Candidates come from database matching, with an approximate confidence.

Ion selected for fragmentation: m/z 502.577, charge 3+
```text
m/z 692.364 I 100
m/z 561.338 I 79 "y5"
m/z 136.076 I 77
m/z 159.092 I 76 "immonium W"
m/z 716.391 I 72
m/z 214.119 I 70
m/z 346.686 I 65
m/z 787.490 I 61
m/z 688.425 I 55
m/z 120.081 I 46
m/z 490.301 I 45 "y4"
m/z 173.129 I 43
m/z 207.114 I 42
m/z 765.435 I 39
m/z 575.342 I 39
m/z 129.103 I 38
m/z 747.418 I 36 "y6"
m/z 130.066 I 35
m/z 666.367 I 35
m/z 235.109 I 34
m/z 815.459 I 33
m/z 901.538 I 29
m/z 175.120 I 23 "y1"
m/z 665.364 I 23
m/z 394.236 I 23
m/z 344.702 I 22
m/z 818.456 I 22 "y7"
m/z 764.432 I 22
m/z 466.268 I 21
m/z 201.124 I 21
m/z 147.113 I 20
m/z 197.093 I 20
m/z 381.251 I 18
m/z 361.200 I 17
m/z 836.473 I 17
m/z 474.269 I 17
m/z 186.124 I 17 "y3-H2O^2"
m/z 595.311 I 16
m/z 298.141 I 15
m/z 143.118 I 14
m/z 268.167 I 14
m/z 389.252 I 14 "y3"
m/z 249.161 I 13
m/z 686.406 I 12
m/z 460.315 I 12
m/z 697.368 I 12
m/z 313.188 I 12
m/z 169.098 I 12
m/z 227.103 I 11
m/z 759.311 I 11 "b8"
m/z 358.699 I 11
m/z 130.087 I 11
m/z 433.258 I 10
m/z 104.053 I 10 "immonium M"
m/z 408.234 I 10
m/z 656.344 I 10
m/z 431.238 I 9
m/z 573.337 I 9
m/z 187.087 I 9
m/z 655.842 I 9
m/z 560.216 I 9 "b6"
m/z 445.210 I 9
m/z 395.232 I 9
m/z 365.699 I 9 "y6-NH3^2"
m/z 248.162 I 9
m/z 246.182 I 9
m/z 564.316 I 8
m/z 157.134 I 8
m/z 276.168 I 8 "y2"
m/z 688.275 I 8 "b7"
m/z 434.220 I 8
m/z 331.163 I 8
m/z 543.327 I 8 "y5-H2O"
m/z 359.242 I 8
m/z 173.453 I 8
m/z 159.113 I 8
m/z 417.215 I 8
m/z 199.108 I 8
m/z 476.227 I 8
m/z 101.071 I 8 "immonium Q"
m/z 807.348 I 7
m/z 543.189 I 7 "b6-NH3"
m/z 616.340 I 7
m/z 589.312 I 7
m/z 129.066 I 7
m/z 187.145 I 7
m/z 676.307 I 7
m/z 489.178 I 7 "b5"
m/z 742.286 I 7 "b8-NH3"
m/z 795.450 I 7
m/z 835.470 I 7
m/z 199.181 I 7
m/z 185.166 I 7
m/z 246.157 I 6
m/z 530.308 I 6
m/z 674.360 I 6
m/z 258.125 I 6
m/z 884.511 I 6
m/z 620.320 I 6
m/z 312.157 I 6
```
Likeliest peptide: MNDAGAQAWATLTR
Assignment confidence: 99%
Not ruled out: none close
Molecular formula: C63H100N20O21S | Bonds covered: 9 of 13
Probable co-eluting peptide: LYRPWVPEAFTK, 3+, precursor 502.94. Ions: 147.113 y1 | 248.162 y2 | 395.232 y3 | 433.258 b3 | 466.268 y4 | 530.308 b4 | 595.311 y5 | 692.364 y6 | 716.391 b5 | 815.459 b6

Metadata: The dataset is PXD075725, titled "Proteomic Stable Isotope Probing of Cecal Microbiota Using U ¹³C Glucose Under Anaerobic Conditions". Experimental condition: organism: mouse cecal microbiota; treatment: 100% U-13C glucose labelling; medium: deoxygenated M9 medium with 0.3 g/L sodium thioglycolate; setting: anaerobic incubation. For digestion, trypsin was used. Measured on Orbitrap Fusion Lumos (HCD).